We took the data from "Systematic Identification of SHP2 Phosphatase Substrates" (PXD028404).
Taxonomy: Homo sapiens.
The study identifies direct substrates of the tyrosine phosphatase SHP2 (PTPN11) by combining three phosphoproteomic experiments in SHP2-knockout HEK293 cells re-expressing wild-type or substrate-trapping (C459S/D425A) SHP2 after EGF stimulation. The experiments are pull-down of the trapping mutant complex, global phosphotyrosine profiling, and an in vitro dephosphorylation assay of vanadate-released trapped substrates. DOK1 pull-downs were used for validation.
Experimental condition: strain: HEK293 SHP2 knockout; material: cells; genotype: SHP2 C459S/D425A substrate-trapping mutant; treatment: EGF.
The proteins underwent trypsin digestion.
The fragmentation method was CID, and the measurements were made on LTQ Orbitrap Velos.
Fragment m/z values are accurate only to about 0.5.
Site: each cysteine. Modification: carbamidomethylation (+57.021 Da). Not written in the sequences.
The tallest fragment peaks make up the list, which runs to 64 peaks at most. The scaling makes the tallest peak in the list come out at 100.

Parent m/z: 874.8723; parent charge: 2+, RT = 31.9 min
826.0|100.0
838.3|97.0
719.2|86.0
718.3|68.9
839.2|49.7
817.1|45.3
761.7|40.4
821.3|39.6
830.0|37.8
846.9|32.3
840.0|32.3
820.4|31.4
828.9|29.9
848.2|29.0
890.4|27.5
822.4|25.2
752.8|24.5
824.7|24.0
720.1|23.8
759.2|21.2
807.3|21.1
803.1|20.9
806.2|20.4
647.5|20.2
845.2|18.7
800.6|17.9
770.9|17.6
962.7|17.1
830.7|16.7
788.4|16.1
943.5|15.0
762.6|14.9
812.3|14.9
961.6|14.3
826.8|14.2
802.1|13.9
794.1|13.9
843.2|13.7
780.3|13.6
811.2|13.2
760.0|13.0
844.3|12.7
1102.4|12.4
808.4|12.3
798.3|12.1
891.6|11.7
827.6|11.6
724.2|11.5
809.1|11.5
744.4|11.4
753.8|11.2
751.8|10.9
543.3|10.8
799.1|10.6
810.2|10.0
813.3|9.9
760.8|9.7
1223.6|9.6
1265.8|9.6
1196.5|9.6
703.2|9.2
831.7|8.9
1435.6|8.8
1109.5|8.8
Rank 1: RIITYNEAM[+15.9949]DS[+79.9663]PDQ 90%
Formula: C69H110N19O30PS; Precursor mass error: +10.1 ppm; Intensity explained: 20%; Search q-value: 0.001; Residues the ladder does not order: R1-Y5, E7-A8, M9-D10, S11-Q14
What each peak is:
y5-H3PO4: 543.3
b5: 647.5
b6-NH3 or b12++: 744.4
b6: 761.7
b6 M+1: 762.6
y6: 788.4
p-H3PO4++: 826.0
y8-H3PO4 or b7: 890.4
b8-H2O: 943.5
b8: 961.6
y9: 1102.4
b10: 1223.6